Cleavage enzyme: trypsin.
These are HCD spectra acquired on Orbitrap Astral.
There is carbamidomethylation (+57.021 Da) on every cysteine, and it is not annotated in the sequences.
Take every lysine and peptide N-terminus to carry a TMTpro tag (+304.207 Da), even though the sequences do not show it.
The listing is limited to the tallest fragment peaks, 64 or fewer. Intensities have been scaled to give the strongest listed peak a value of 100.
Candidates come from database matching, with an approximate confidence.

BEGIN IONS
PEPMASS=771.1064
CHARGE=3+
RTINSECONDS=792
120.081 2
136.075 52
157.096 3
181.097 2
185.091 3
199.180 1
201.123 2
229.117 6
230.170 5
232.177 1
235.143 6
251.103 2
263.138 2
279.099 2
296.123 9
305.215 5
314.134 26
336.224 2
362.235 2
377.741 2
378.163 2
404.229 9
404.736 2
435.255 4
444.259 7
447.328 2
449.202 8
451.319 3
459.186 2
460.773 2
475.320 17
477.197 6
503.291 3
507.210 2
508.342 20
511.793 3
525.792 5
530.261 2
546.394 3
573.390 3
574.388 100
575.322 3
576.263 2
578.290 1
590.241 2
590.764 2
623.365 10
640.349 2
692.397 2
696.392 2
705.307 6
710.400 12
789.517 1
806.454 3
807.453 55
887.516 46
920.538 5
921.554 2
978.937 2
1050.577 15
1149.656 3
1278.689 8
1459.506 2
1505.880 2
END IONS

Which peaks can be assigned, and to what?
[(451.319, "y1"), (508.342, "y2"), (623.365, "y3"), (710.400, "y4"), (807.453, "y5"), (404.229, "y5++"), (920.538, "y6"), (460.773, "y6++"), (362.235, "b1"), (475.320, "b2"), (574.388, "b3"), (887.516, "b6"), (1050.577, "b7"), (1149.656, "b8"), (1278.689, "b9"), (447.328, "a2"), (546.394, "a3"), (157.096, "int. PS-CO"), (185.091, "int. PS"), (201.123, "int. VE-CO"), (229.117, "int. VE"), (235.143, "int. YV-CO"), (251.103, "int. DY-CO"), (263.138, "int. YV"), (279.099, "int. DY"), (296.123, "int. PTD-H2O"), (314.134, "int. PTD"), (378.163, "int. DYV"), (477.197, "int. PTDY"), (507.210, "int. DYVE"), (576.263, "int. PTDYV"), (705.307, "int. PTDYVE"), (136.075, "imm Y"), (305.215, "tag ion")]

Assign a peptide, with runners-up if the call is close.
GLVPTDYVEILPSDGK (confident, 99%)

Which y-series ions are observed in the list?
y1, y2, y3, y4, y5 and y6.

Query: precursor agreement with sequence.
The calculated m/z equals 771.1062; accordingly, the error equals +0.2 ppm.